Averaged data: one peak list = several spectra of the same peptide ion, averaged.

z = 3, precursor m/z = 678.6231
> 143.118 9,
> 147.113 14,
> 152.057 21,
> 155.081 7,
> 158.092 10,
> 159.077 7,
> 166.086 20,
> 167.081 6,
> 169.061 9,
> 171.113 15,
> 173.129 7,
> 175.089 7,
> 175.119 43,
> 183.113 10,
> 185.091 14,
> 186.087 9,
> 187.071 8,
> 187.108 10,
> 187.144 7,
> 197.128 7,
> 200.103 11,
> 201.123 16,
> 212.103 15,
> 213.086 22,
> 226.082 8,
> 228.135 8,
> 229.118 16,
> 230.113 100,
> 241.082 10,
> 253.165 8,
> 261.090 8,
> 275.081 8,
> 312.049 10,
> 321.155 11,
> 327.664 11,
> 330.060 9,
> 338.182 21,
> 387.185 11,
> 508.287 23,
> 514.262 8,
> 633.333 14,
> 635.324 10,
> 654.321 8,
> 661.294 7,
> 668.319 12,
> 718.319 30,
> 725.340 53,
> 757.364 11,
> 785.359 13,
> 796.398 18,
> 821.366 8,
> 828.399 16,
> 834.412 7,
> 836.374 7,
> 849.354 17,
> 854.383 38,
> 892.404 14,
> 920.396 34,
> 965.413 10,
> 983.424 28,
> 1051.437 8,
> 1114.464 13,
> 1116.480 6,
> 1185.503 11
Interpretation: IRDEM[+15.9949]GMAMEEGC[+57.0215]GIYR, probability 98%
Molecular formula: C81H132N24O29S4; Bond coverage: 12 of 16
Assignments: {"143.118": "int. GI-CO", "158.092": "y1-NH3", "159.077": "int. EG-CO", "169.061": "int. EG-H2O", "171.113": "int. GI", "175.119": "y1", "187.071": "int. EG", "253.165": "b2-NH3", "261.090": "int. ME", "275.081": "int. GC[+57.0215]G", "321.155": "y2-NH3", "338.182": "y2", "508.287": "y4", "514.262": "b4", "654.321": "b6-CH4SO", "661.294": "b5", "668.319": "y5", "718.319": "b6", "725.340": "y6", "785.359": "b7-CH4SO", "821.366": "a7", "836.374": "y7-H2O", "849.354": "b7", "854.383": "y7", "892.404": "a8", "920.396": "b8", "965.413": "y8-H2O", "983.424": "y8", "1051.437": "b9", "1114.464": "y9", "1116.480": "b10-CH4SO", "1185.503": "y10"}

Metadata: Sample: Escherichia coli. Fragmentation method: HCD.